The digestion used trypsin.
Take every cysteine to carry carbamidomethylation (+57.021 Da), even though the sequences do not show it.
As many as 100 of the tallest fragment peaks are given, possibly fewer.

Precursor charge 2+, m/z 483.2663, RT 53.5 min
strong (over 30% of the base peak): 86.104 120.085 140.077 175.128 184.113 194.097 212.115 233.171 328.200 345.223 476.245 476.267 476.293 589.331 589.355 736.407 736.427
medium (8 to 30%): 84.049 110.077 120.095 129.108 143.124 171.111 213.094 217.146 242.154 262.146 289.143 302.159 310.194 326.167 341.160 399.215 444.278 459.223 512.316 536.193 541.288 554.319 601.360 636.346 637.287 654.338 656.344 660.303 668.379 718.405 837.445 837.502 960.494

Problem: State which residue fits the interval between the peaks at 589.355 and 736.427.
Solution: The interval measures 147.072 and matches phenylalanine (F), residue mass 147.068.

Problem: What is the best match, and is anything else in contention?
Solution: QTFIMGLR (99%)

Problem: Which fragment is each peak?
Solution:
* 345.223 = y3 +GLR
* 476.267 = y4 +M
* 589.355 = y5 +I
* 736.427 = y6 +F
* 837.445 = y7 +T
* 328.200 = y3-NH3
* 459.223 = y4-NH3
* 213.094 = b2-NH3
* 660.303 = b6-H2O
* 302.159 = internal-IMG

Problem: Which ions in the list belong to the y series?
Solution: y3, y4, y5, y6 and y7.

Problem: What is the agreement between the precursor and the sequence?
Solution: A theoretical m/z of 483.2655 puts the error at +1.7 ppm.